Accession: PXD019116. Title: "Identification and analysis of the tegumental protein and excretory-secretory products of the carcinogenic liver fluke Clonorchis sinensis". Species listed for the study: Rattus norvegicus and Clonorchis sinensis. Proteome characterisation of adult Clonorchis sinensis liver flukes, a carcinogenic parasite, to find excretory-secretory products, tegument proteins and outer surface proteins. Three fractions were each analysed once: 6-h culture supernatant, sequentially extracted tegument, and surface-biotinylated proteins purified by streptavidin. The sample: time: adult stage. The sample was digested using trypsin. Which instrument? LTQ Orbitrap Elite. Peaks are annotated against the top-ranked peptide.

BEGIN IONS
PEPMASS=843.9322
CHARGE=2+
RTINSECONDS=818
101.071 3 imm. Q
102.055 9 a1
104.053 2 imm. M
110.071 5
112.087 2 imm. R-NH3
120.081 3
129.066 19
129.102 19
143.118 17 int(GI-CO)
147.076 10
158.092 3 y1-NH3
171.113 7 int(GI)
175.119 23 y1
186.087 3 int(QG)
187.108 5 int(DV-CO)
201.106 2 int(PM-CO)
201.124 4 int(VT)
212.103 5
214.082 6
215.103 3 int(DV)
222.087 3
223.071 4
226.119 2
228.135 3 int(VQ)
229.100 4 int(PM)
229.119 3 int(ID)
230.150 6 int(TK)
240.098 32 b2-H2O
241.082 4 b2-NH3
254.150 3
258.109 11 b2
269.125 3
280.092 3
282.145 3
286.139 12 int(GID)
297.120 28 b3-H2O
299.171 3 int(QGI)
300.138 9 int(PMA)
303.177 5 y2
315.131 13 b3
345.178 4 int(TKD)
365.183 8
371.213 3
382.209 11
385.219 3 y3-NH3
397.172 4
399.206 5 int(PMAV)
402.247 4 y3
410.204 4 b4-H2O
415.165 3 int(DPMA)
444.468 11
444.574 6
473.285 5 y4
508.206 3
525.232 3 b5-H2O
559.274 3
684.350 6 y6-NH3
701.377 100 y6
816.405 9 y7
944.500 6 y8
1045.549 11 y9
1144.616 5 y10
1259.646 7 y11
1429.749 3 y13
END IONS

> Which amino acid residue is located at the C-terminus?
It is arginine (R).

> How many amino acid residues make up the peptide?
Residues: 15.

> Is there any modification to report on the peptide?
No reportable modification.

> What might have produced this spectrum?
1. EQGIDVTKDPMAVQR (prob. 0.99)

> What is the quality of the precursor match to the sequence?
Since the calculated m/z is 843.9276, the error works out to +5.4 ppm.

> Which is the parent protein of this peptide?
Molecular chaperone DnaK (CLF_104200, G7YNS8, Clonorchis sinensis), residues 259 to 273; number of other genes with the same peptide: 1.